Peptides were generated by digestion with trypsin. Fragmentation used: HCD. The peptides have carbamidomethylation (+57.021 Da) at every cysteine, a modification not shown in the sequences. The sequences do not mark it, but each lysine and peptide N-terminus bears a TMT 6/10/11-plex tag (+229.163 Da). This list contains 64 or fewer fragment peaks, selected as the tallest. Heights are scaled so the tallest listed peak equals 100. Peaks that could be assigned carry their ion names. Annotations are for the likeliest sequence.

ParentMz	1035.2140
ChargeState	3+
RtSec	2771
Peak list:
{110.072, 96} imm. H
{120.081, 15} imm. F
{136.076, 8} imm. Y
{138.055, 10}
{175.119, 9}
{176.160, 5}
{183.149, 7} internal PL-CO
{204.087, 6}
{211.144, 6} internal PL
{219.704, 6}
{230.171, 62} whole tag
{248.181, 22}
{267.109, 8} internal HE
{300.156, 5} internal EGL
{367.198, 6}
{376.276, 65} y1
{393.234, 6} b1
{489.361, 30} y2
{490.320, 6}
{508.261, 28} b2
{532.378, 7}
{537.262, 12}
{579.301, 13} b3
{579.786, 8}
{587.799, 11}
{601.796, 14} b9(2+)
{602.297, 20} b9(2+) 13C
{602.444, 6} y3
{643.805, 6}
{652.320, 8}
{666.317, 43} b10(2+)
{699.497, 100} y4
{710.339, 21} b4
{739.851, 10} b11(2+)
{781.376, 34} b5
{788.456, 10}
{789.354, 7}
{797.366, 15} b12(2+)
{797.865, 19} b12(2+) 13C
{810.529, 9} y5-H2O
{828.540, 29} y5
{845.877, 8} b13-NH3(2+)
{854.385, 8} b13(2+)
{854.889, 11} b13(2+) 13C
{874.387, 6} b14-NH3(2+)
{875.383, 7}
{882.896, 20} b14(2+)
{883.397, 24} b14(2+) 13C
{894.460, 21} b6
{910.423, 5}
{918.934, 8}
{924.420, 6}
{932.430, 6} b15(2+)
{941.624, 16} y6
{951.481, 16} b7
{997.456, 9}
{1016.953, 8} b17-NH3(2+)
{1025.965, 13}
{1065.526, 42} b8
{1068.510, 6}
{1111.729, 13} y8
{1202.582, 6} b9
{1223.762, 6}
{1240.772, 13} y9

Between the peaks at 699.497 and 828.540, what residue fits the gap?
A residue mass of 129.043, that of glutamate (E), matches the observed gap of 129.043.

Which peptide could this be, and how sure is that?
YDAMALGNHEFDNGVEGLIEPLLK - very high

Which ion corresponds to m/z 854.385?
The ion observed at m/z 854.385 is b13(2+). It represents the first 13 residues (YDAMALGNHEFDN), charge 2+.

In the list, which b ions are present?
b1, b2, b3, b4, b5, b6, b7, b8, b9, b10, b11, b12, b13, b14 and b15.